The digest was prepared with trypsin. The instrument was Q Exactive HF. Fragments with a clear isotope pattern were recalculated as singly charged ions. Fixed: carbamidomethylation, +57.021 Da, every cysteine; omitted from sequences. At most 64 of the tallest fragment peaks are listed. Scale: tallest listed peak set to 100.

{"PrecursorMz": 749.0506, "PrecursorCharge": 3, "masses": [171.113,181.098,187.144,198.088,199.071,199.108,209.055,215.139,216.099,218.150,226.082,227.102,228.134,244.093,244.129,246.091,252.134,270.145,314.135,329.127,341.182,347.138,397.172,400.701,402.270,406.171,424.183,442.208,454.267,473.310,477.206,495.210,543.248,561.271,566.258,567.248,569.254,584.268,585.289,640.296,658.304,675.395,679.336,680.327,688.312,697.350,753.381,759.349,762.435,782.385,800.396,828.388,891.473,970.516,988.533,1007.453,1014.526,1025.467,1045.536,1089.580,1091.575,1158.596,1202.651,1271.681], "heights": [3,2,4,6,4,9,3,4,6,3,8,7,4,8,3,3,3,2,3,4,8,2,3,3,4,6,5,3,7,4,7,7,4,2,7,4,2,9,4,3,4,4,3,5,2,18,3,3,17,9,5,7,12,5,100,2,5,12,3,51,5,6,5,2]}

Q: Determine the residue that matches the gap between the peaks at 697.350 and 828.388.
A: Taking the difference yields 131.038, in agreement with methionine (M), residue mass 131.040.

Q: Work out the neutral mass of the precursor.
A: It is 2244.130 Da, since (m/z − 1.00728) × 3 gives that value.

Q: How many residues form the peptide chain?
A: A total of 22 residues.

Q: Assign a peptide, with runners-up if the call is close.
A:
#1 ENPTAAIMNTITPESTTAALAK 99%

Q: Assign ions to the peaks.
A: y2 +AK (218.150), y4 +AL (402.270), y5 +A (473.310), y7 +TT (675.395), y8 +S (762.435), y9 +E (891.473), y10 +P (988.533), y11 +T (1089.580), y12 +I (1202.651), b2 +EN (244.093), b6 (584.268), b7 +I (697.350), b8 +M (828.388), y10-H2O (970.516), b2-H2O (226.082), b4-H2O (424.183), b6-H2O (566.258), b7-H2O (679.336), b7-NH3 (680.327), b10-H2O (1025.467), a2 (216.099), a8 (800.396), int. PT-CO (171.113), int. PT-H2O (181.098), int. TI-CO (187.144), int. PT (199.108), int. TI (215.139), int. PE (227.102), int. TAA (244.129), int. MN (246.091), int. PTA-H2O (252.134), int. PTA (270.145), int. PES (314.135), int. MNT-H2O (329.127), int. PTAA (341.182), int. MNT (347.138), int. PTAAI (454.267)